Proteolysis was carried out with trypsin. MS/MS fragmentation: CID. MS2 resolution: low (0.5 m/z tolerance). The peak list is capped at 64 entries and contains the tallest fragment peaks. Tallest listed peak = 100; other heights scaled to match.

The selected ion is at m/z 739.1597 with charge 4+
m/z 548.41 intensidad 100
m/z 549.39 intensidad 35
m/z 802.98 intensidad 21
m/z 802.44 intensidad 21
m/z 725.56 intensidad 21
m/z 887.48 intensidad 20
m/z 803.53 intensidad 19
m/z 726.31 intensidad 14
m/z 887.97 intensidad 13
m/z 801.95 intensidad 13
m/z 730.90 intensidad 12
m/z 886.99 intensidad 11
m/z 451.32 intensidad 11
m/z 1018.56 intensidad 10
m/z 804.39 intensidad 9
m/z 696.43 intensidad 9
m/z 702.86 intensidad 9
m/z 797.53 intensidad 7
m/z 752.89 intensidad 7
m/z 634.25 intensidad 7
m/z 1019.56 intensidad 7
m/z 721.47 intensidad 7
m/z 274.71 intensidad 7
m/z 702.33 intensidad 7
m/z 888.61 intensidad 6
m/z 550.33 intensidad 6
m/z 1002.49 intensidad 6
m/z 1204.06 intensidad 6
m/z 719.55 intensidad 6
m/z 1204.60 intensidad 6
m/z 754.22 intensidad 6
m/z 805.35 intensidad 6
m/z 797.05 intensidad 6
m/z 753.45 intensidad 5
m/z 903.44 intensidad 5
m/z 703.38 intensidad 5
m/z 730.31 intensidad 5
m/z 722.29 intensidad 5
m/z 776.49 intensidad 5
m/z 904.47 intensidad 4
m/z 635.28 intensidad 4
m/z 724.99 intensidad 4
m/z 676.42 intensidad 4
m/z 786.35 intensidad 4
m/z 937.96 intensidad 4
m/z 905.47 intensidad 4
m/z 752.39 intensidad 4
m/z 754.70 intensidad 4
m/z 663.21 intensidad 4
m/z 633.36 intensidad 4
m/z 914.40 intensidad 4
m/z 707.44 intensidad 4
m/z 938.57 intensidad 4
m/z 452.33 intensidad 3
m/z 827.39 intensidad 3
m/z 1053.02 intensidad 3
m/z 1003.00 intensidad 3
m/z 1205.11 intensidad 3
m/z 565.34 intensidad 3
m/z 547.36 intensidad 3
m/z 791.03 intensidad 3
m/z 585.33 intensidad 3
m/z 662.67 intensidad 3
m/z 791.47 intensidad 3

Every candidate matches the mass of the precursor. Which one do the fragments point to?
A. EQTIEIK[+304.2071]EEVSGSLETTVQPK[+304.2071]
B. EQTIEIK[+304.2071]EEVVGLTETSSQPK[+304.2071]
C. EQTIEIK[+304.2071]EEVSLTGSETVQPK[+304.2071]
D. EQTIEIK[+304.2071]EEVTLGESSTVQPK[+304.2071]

Answer: B

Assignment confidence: secure, 99%
Annotated peaks: 451.32 (y1), 452.33 (y1 M+1), 548.41 (y2), 549.39 (y2 M+1), 696.43 (b6-H2O), 702.86 (b9^2), 752.39 (b10^2), 802.44 (b11^2), 887.48 (b13^2)